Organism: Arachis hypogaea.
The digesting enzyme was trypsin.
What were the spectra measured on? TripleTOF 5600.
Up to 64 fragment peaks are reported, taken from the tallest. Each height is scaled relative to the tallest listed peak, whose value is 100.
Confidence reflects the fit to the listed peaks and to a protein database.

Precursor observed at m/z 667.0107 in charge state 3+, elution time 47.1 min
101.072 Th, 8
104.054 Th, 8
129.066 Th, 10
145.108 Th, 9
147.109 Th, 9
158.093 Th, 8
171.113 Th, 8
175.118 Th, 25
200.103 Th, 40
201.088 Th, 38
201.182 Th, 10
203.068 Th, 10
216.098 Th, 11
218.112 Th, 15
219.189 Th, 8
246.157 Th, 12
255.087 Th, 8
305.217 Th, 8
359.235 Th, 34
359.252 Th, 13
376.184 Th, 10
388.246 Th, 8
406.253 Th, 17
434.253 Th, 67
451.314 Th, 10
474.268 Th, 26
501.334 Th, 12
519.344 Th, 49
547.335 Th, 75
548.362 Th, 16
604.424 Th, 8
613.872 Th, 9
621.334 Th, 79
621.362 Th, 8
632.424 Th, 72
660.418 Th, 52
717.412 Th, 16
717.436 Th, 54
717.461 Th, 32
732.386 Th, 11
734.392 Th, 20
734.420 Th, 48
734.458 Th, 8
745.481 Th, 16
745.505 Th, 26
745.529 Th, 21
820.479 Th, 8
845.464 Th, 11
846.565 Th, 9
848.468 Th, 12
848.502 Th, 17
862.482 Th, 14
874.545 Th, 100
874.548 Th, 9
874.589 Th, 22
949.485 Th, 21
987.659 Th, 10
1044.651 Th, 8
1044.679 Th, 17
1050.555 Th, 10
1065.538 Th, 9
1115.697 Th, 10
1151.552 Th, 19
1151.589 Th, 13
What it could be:
1) [iTRAQ8plex]-ELLGMSDSQLFDIAR (firm)
PTMs: an iTRAQ 8-plex tag on the N-terminus
Elemental formula: C80[13C]7H143N22[15N]O28S
Calculated mass: 1998.0399 Da
Precursor mass error: -14.8 ppm
Matched intensity: 52%
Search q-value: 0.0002
Interpreted peaks:
101.072: imm Q
104.054: imm M
158.093: y_1-NH3
171.113: int(LG)
175.118: y_1
216.098: int(SQ)
246.157: y_2
359.235: y_3
376.184: int(LFD)
406.253: a_1
434.253: b_1
474.268: y_4
519.344: a_2
547.335: b_2
621.334: y_5
632.424: a_3
660.418: b_3
717.436: b_4
734.420: y_6
845.464: y_7-NH3
862.482: y_7
1050.555: b_7
1151.552: y_10
Likely also present: [iTRAQ8plex]-TLLLELGAQA, charge 2, m/z 666.90; its peaks: y_2 218.112, b_4 745.505, b_5 874.548, b_7 1044.651, b_8 1115.697